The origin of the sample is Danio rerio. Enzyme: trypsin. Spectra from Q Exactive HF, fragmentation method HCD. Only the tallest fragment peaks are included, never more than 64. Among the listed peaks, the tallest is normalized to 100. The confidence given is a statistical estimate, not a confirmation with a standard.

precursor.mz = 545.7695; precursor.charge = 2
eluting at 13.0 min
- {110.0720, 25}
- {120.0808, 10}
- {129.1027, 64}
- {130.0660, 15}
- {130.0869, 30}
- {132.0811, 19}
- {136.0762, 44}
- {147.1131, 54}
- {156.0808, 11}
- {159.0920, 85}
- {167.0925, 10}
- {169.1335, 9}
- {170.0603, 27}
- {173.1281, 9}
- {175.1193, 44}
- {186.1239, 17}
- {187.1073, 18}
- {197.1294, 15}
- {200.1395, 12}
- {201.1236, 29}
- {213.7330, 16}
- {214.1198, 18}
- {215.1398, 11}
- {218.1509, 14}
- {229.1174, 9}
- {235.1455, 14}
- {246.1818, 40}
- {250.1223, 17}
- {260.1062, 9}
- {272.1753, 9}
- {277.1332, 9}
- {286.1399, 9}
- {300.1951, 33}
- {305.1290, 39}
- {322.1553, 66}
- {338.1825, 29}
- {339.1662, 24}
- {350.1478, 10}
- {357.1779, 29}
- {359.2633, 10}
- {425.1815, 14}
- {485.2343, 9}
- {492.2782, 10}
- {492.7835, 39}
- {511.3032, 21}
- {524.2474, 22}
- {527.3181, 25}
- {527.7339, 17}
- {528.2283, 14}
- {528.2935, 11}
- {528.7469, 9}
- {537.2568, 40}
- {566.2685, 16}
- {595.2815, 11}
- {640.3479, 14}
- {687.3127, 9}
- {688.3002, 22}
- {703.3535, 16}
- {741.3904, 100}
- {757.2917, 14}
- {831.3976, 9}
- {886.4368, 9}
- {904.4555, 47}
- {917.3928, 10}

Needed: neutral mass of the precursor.
Subtract 1.00728 from the m/z and multiply the result by 2: 1089.524 Da.

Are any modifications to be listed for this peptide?
No, nothing to report.

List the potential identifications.
1) WYTEGHVAK, 0.99

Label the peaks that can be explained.
110.0720 is immonium H, 129.1027 is y1-H2O, 130.0869 is y1-NH3, 136.0762 is immonium Y, 147.1131 is y1, 159.0920 is immonium W, 200.1395 is y2-H2O, 201.1236 is y2-NH3, 218.1509 is y2, 300.1951 is y3-NH3, 322.1553 is a2, 350.1478 is b2, 425.1815 is int(TEGH), 511.3032 is y5, 537.2568 is prec-NH3++, 640.3479 is y6, 741.3904 is y7, 886.4368 is y8-H2O, 904.4555 is y8

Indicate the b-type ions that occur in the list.
b2.

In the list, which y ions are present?
y1, y2, y5, y6, y7 and y8.

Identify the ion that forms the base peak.
What appears at m/z 741.3904 is y7, namely the last 7 residues (TEGHVAK), charge 1+.